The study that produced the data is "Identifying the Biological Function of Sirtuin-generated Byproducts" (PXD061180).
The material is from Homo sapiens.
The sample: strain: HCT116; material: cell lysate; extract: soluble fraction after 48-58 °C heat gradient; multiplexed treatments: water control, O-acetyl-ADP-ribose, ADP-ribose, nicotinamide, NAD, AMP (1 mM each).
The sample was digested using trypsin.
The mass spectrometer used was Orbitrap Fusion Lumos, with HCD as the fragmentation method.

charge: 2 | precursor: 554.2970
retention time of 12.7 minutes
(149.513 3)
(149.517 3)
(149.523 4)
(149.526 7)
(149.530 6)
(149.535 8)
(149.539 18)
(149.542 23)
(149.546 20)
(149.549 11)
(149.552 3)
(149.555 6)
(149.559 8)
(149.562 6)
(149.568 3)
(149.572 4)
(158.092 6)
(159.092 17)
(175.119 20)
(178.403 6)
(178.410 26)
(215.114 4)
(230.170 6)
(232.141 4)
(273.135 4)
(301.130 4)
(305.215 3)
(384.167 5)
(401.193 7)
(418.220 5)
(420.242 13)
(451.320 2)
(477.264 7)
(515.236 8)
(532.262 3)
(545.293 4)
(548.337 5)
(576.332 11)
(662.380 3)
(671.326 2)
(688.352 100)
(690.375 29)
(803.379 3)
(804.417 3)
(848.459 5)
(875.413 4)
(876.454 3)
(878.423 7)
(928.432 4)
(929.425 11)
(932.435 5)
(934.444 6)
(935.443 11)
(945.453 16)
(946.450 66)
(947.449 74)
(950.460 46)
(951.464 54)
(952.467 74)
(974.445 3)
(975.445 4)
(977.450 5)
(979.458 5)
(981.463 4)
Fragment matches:
688.352,y6
690.375,b4
175.119,y1
159.092,imm(W)
420.242,b1
576.332,b3
515.236,y4-17
401.193,y3-17
477.264,b2
158.092,y1-17
548.337,a3
418.220,y3
848.459,a5
232.141,y2
215.114,y2-17
545.293,p-18^2+
532.262,y4
876.454,b5
305.215,whole tag
662.380,a4
671.326,y6-17
Top candidate: [+304.2071]-DGVNWGR, probability 0.99
PTMs: a TMTpro tag on the N-terminus
Elemental formula: C42[13C]7H75N13[15N]2O14
Bonds covered: 6 of 6